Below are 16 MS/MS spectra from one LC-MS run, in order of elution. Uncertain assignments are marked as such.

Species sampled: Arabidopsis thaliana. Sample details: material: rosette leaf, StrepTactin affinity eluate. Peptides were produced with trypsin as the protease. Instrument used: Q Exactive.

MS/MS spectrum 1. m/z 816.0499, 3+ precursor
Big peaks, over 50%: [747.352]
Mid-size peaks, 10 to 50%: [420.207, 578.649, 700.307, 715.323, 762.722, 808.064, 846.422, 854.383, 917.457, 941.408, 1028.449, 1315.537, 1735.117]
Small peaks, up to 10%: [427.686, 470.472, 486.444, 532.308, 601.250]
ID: HNTTQGSGASSTGETLAVPTEASDK
Conf.: highly likely, 90%
Monoisotopic mass: 2445.1256 Da; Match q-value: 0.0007; Residues whose order the peaks leave open: H1-A9, T12-E14, T15-L16, P19-E21, A22-K25
Annotation:
747.352	y7+
917.457	y9+
846.422	y8+
941.408	b10+
1315.537	b14+
1028.449	b11+
854.383	b9+
420.207	y4+
601.250	int(PTEASD)
427.686	b9++

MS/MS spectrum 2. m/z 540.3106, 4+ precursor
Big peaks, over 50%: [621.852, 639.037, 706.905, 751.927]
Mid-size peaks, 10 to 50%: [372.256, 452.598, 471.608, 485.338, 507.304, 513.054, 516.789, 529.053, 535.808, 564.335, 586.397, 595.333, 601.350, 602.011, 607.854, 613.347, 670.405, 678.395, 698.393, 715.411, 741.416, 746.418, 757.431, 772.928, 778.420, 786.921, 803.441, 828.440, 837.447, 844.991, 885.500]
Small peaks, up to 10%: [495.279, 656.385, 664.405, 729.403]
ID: unassigned

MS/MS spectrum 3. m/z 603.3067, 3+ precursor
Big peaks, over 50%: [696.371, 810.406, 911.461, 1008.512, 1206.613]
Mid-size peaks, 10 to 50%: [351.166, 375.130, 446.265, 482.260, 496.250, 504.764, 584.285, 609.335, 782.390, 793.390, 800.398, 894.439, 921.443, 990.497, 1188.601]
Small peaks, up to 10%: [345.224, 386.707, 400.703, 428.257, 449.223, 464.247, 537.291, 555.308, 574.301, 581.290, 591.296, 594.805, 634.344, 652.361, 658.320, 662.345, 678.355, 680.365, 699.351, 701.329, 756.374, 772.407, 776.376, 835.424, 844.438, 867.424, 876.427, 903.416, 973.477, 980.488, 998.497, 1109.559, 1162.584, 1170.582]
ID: C[Carbamidomethyl]AE[Methyl]KVPTPTNSYTGIR
Conf.: more likely than not, 70%
Close rivals: C[Carbamidomethyl]AEK[Methyl]VPTPTNSYTGIR, less likely, 15%
Annotation, assuming the first:
1008.512	y9+
810.406	y7+
1206.613	y11+
911.461	y8+
696.371	y6+
800.398	b7+
504.764	y9++
990.497	y9-H2O+
609.335	y5+
1188.601	y11-H2O+
375.130	b3+
782.390	b7-H2O+
793.390	y7-NH3+
584.285	b5-H2O+
894.439	y8-NH3+
496.250	y9-NH3++
345.224	y3+
1109.559	y10+
400.703	b7++
699.351	b6+
428.257	y4-H2O+
772.407	a7+
449.223	b8++
980.488	b9-H2O+
998.497	b9+
594.805	y11-H2O++
678.355	y6-H2O+

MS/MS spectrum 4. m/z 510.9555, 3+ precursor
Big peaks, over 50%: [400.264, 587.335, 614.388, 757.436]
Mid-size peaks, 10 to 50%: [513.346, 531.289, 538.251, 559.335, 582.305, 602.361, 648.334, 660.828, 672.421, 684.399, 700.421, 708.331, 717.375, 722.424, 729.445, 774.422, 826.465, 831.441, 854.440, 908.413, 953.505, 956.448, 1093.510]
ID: YGRPLLGC[Carbamidomethyl]TIK[Formyl]PK
Conf.: highly likely, 85%
Monoisotopic mass: 1529.8388 Da; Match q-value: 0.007; Residues whose order the peaks leave open: G2-L5, K11-K13
Annotation:
587.335	b5+
757.436	b7+
614.388	y5+
400.264	y3+
700.421	b6+
831.441	y7+
559.335	a5+
513.346	y4+
672.421	a6+
684.399	y12++
774.422	y6+
729.445	a7+

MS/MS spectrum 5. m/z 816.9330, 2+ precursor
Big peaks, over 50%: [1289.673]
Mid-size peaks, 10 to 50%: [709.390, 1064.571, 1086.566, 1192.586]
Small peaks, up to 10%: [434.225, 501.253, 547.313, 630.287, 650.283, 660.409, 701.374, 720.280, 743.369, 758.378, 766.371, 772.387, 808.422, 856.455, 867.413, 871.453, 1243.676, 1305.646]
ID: TNKPQFQEIIAS[Formyl]TK
Conf.: less likely, 20%
Close rivals: TNKPQFQEIIAST[Formyl]K, less likely, 15%
Annotation, assuming the first:
1289.673	y11+
1064.571	y9+
709.390	y12++
1086.566	b9+
434.225	y4+
630.287	int(PQFQE)
547.313	y5+
808.422	parent-NH3++

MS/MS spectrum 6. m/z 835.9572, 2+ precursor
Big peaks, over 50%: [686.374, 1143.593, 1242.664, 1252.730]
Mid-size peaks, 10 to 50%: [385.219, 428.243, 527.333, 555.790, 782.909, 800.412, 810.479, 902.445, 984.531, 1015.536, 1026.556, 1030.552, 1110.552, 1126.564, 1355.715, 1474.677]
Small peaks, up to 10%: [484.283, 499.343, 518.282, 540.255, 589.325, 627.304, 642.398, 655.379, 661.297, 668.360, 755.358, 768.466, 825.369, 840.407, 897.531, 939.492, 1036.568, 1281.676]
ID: AKDLVQITDPAEIEK via the M+1 peak
Conf.: almost certain, 99%
Monoisotopic mass: 1668.8934 Da; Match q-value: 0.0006; Residues whose order the peaks leave open: A1-L4, T8-D9, I13-K15
Annotation:
686.374	y6+
1143.593	y10+
1242.664	y11+
902.445	y8+
1015.536	y9+
1126.564	y10-NH3+
984.531	b9+
1281.676	b12+
768.466	b7+
518.282	y4+
655.379	b6+
589.325	y5+
668.360	y6-H2O+

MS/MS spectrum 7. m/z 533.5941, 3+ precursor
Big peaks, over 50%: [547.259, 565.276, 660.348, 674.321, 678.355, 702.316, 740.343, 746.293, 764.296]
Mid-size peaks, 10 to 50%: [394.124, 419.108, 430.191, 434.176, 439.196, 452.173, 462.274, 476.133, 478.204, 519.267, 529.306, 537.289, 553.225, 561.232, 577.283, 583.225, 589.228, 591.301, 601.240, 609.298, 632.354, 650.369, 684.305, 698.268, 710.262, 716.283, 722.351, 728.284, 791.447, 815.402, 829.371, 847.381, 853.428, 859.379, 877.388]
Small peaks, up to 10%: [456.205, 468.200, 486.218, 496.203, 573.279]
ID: EQHTLIIYDDLSK with an aluminium ion in place of three protons (+23.958 Da) (unlocalised)
Conf.: about even, 40%
Annotation:
746.293	y6-H2O+
764.296	y6+
877.388	y7+
439.196	y7++
859.379	y7-H2O+
583.225	y5-H2O+
601.240	y5+
609.298	b5+
430.191	y7-H2O++
478.204	b4-H2O+
468.200	y4-H2O+
486.218	y4+

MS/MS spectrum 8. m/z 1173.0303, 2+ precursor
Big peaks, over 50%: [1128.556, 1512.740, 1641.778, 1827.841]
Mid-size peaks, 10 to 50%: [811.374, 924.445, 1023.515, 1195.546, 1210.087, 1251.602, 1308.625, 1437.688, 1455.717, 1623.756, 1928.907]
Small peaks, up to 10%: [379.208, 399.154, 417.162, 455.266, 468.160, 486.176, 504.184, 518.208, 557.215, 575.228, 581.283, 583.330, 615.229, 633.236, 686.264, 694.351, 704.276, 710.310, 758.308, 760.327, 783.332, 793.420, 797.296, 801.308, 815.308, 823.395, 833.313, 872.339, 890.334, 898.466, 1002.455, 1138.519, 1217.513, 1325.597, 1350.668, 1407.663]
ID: AESETGEEGPMVTESDIQHIVS
Conf.: highly likely, 90%
Monoisotopic mass: 2344.0377 Da; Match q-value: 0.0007; Residues whose order the peaks leave open: A1-E4, P10-V12, T13-E14, S15-I17, H19-S22
Annotation:
1512.740	y14+
1128.556	y10+
1641.778	y15+
1827.841	y17+
1455.717	y13+
1928.907	y18+
1623.756	y15-H2O+
1437.688	y13-H2O+
833.313	b8+
704.276	b7+
399.154	b4-H2O+
1217.513	b12+
686.264	b7-H2O+
815.308	b8-H2O+
872.339	b9-H2O+
417.162	b4+
455.266	y4+
898.466	y8+
890.334	b9+
793.420	y7-H2O+
518.208	b5+
379.208	int(IQH)
575.228	b6+
583.330	y5+
557.215	b6-H2O+

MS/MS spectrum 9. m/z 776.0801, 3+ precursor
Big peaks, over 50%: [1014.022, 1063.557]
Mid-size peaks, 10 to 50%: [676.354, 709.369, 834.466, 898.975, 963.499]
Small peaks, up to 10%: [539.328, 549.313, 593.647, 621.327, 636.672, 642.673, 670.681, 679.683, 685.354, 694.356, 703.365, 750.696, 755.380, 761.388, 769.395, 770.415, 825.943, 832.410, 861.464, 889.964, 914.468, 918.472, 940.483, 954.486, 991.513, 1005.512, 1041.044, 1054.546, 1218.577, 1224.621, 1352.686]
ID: SLVTEELK[Carbamidomethyl]QYFRPEFLNR
Conf.: about even, 40%
Annotation:
1014.022	y15++
1063.557	y16++
963.499	y14++
898.975	y13++
676.354	y10-H2O++
709.369	y16+++
1005.512	y15-NH3++
685.354	y10++
1054.546	y16-H2O++
954.486	b15-NH3++
1224.621	y9-NH3+
621.327	y9++
1352.686	y10-NH3+
549.313	y4+
889.964	y13-H2O++
769.395	y11-NH3++
825.943	y12-NH3++

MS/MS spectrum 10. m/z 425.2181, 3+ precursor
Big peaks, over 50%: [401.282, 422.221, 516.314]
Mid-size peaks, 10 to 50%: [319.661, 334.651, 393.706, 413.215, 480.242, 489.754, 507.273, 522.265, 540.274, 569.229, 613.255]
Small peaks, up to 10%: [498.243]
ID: ESTLGFVDLLR and an aluminium ion in place of three protons (+23.958 Da), position not fixed by the fragments
Conf.: about even, 40%
Annotation:
422.221	y7++
401.282	y3+
393.706	y6++
413.215	y7-H2O++
522.265	y4-H2O+
540.274	y4+

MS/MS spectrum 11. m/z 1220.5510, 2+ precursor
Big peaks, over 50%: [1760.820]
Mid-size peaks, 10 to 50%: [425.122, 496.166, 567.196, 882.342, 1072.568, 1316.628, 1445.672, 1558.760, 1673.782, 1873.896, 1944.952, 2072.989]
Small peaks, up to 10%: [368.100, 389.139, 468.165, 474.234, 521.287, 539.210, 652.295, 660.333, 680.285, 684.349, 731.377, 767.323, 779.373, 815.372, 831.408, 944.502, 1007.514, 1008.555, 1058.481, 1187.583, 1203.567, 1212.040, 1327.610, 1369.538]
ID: C[Pyro-carbamidomethyl]SHGAAISDLEEDQLFYFQAR
Conf.: more likely than not, 70%
Annotation:
1760.820	y14+
1944.952	y16+
1558.760	y12+
1873.896	y15+
2072.989	y18+
567.196	b6+
496.166	b5+
1673.782	y13+
1445.672	y11+
1072.568	y8+
1316.628	y10+
425.122	b4+
882.342	b9+
1212.040	parent-NH3++
1187.583	y9+
680.285	b7+
684.349	y5+
368.100	b3+
521.287	y4+
831.408	y6+
468.165	a5+
944.502	y7+
767.323	b8+

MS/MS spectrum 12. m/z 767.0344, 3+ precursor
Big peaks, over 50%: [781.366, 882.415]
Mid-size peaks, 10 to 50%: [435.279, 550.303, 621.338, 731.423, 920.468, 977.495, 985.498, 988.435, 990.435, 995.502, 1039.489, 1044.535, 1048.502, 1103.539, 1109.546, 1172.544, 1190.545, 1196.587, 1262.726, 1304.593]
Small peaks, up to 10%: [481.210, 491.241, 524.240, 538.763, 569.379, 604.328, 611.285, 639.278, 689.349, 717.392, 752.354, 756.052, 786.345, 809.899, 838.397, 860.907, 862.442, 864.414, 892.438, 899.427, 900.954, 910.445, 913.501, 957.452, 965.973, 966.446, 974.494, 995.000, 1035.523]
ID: GFFEVTH[Carbamidomethyl]DISNLTC[Carbamidomethyl]ADFLR
Conf.: about even, 45%
Close rivals: GFFEVTHD[Carbamidomethyl]ISNLTC[Carbamidomethyl]ADFLR, less likely, 25%
Annotation, assuming the first:
882.415	y7+
781.366	y6+
1304.593	b11+
995.502	y8+
621.338	y5+
990.435	b8+
1196.587	y10+
977.495	y8-H2O+
1109.546	y9+
435.279	y3+
550.303	y4+
1190.545	b10+
1172.544	b10-H2O+
1039.489	y17-NH3++
900.954	y15-H2O++
864.414	y7-H2O+
481.210	b4+
809.899	y13++

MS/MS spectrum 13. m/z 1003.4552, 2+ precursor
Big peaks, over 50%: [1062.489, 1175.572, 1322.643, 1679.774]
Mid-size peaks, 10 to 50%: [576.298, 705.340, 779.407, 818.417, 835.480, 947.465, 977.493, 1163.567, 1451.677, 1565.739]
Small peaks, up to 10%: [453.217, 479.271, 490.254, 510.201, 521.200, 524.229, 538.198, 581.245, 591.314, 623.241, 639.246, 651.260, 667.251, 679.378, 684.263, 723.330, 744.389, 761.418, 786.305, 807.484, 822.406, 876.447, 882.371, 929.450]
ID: YYGGNEFIDEIENLC[Carbamidomethyl]R[Methyl]
Conf.: more likely than not, 75%
Close rivals: YYGGNEFIDEIE[Methyl]NLC[Carbamidomethyl]R, less likely, 10%
Annotation, assuming the first:
1679.774	y14+
1062.489	y8+
1322.643	y10+
1175.572	y9+
1451.677	y11+
947.465	y7+
705.340	y5+
1565.739	y12+
576.298	y4+
818.417	y6+
929.450	y7-H2O+
538.198	b5-NH3+
684.263	b6+

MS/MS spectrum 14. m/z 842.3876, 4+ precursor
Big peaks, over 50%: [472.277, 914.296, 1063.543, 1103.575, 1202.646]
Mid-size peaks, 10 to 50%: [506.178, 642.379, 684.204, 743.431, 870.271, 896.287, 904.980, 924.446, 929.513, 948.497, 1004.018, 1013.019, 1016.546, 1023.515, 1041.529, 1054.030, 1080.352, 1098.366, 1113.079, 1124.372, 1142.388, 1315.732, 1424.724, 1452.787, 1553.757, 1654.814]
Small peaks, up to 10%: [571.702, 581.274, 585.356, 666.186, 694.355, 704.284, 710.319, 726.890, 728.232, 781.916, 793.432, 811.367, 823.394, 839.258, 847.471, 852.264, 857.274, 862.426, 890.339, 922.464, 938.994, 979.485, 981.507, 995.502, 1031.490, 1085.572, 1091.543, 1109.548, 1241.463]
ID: AESETGEEGPMVTESDIQHIVSSWTGIPVEK and an aluminium ion in place of three protons (+23.958 Da), position not fixed by the fragments
Conf.: highly likely, 90%
Annotation:
472.277	y4+
1063.543	y19++
1202.646	y11+
1103.575	y10+
914.296	b9+
948.497	y17++
743.431	y7+
1142.388	b11+
642.379	y6+
1013.019	y18++
1315.732	y12+
1113.079	y20++
1452.787	y13+
929.513	y8+
1016.546	y9+
896.287	b9-H2O+
1124.372	b11-H2O+
1004.018	y18-H2O++
904.980	y16++
726.890	y13++
1241.463	b12+
585.356	y5+
728.232	b7+
1085.572	y10-H2O+
781.916	y14-H2O++
847.471	y15++
857.274	b8+
839.258	b8-H2O+

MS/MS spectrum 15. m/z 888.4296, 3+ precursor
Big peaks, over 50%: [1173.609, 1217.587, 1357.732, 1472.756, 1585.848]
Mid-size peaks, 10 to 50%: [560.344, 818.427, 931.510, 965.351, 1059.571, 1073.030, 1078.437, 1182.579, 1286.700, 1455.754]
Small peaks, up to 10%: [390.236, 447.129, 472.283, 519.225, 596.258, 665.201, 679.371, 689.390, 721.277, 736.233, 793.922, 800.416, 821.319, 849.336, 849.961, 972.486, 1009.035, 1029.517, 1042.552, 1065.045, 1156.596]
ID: TQAW[Dioxidation]SDEDLLDALNQLEEGLKDK
Conf.: highly likely, 90%
Monoisotopic mass: 2662.2610 Da; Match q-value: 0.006; Residues whose order the peaks leave open: T1-Q2, A3-W4, E7-D8, G19-L20, K21-K23
Annotation:
1217.587	y21++
1472.756	y13+
1173.609	y10+
1357.732	y12+
1585.848	y14+
1286.700	y11+
931.510	y8+
1073.030	y19++
818.427	y7+
1078.437	b9+
560.344	y5+
965.351	b8+
1059.571	y9+
689.390	y6+
1156.596	y10-NH3+
1029.517	y18++
849.961	y15++
390.236	y3+
800.416	y7-H2O+
1042.552	y9-NH3+
679.371	y12++
721.277	b6+
519.225	b4+

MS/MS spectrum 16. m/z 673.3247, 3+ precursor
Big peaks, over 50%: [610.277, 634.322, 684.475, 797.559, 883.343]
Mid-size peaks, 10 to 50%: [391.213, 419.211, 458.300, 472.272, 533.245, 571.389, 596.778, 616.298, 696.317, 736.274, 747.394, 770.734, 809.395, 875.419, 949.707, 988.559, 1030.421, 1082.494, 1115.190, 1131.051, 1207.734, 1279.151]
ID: GIPDAEEFFLQLPENFK + an aluminium ion in place of three protons (+23.958 Da) (site open)
Conf.: about even, 40%
Annotation:
634.322	y5+
883.343	b8+
616.298	y5-H2O+
1030.421	b9+
747.394	y6+
736.274	b7+
988.559	y8+